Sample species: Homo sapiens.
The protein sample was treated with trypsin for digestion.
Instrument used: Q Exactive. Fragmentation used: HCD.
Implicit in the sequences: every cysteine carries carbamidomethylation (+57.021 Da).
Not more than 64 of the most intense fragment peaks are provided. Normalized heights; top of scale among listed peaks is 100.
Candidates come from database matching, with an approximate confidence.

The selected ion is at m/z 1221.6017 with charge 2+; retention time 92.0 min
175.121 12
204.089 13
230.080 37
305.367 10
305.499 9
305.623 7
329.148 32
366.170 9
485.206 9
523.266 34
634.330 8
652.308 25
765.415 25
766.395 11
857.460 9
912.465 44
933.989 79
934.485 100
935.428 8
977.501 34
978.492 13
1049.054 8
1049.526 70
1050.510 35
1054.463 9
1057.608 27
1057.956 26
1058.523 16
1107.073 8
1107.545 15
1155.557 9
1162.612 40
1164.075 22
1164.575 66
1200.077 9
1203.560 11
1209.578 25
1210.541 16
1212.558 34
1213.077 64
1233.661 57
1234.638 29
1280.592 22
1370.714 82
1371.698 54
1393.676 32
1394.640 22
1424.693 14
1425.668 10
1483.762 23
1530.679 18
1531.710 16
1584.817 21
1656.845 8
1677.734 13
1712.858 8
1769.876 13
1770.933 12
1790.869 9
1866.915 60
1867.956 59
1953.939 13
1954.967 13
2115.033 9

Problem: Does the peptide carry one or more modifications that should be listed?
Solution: None.

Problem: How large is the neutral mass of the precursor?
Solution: Using (m/z − 1.00728) × 2, the mass is 2441.189 Da.

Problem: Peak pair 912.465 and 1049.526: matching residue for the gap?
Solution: Difference 137.061, in line with histidine (H) (residue mass 137.059).

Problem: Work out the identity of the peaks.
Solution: 175.121: y1; 230.080: b2; 329.148: b3; 523.266: y5; 652.308: y6; 912.465: y8; 933.989: y18++; 934.485: y18++ isotope; 977.501: y19++; 1049.526: y9; 1054.463: b11-H2O; 1107.073: y21++; 1155.557: y22-NH3++; 1162.612: y10; 1164.075: y22++; 1212.558: parent-H2O++; 1213.077: parent-NH3++; 1233.661: y11; 1280.592: b13; 1370.714: y12; 1393.676: b14; 1483.762: y13; 1584.817: y14; 1712.858: y16; 1769.876: y17; 1790.869: b17

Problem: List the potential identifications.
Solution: DNVCSPGGATIHALHFLESGGFR (0.99)

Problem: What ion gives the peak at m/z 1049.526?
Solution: The peak at m/z 1049.526 belongs to y9, i.e. the last 9 residues (HFLESGGFR), charge 1+.

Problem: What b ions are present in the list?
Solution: b2, b3, b13, b14 and b17.

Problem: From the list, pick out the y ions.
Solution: y1, y5, y6, y8, y9, y10, y11, y12, y13, y14, y16, y17, y18, y19, y21 and y22.

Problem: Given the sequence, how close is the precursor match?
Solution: m/z (calc) = 1221.5846; error = +14.0 ppm.